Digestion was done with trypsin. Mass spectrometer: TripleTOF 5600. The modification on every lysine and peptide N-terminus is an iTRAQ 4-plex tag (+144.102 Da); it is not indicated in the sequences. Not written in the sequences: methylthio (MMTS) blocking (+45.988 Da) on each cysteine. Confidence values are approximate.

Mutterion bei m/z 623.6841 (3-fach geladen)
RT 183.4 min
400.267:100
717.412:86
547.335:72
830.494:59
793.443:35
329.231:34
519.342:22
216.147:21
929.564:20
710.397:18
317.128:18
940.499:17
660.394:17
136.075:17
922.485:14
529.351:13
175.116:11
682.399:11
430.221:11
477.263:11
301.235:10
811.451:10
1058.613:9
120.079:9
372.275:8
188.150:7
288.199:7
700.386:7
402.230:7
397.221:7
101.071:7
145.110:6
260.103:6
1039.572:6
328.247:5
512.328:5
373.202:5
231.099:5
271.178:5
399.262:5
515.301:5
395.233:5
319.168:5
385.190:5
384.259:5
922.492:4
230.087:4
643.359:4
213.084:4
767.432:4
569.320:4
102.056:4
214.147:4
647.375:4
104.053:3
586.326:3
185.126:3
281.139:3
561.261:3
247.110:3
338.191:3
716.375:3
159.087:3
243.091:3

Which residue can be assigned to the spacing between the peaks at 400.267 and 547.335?
The step is 147.068; phenylalanine (F) has residue mass 147.068 and matches it.

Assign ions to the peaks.
175.116: y1 +R
288.199: y2 +L
529.351: y4 +QL
660.394: y5 +M
717.412: y6 +G
830.494: y7 +L
929.564: y8 +V
1058.613: y9 +E
216.147: b1 +A
329.231: b2 +I
400.267: b3 +A
547.335: b4 +F
710.397: b5 +Y
811.451: b6 +T
940.499: b7 +E
1039.572: b8 +V
271.178: y2-17
384.259: y3-17
512.328: y4-17
643.359: y5-17
700.386: y6-17
793.443: b6-18
922.485: b7-18
188.150: a1
301.235: a2
372.275: a3
519.342: a4
231.099: int(TE)
317.128: int(GMQ)
101.071: immonium Q
102.056: immonium E
104.053: immonium M
120.079: immonium F
136.075: immonium Y
145.110: whole tag

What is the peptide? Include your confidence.
AIAFYTEVLGMQLLR - 0.99

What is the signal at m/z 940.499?
The peak at m/z 940.499 is b7: the first 7 residues (AIAFYTE), charge 1+.

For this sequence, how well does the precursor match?
The m/z calculates to 623.6857, so the error is -2.5 ppm.

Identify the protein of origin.
lactoylglutathione lyase (gloA, A0A2W1KTP5), residues 16 to 30.